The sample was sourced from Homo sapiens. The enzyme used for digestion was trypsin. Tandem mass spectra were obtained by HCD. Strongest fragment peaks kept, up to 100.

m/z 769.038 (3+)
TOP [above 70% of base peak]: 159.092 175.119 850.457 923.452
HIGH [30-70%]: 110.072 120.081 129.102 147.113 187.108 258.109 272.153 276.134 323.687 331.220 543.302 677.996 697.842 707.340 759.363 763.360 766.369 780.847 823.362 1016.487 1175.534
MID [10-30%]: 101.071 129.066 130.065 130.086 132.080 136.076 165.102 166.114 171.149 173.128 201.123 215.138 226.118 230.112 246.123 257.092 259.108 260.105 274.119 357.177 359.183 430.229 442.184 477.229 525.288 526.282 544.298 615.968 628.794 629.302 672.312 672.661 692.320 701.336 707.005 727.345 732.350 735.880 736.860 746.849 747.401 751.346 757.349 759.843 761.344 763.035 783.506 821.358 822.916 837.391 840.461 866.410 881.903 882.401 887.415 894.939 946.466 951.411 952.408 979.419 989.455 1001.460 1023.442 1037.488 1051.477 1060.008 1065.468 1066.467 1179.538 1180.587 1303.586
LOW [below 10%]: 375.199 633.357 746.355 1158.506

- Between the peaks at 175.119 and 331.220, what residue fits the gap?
  The observed gap, 156.101, agrees with the residue mass of arginine (R), 156.101.

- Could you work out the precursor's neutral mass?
  2304.092 Da [(m/z − 1.00728) × 3].

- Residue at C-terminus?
  Residue: arginine (R).

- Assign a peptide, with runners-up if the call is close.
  {"WSWGGSLHGSPSIHSADPDRR": "99%"}

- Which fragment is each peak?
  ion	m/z
Imm-H	110.07
Imm-W	159.09
y2 2+	166.11
y1	175.12
a2	246.12
y4 2+	272.15
b2	274.12
y2	331.22
b3-H2O	442.18
y8 2+	477.23
y4-H2O	525.29
y4	543.30
y18 3+	615.97
y19 3+	678.00
y13 2+	697.84
y20 3+	707.01
y20 3+ 13C	707.34
parent-H2O 3+	763.04
parent-NH3 3+	763.36
y14 2+	766.37
y15 2+	822.92
b17 2+	881.90
b17 2+ 13C	882.40
y17 2+	894.94
y18 2+	923.45
y19 2+	1016.49
y20 2+	1060.01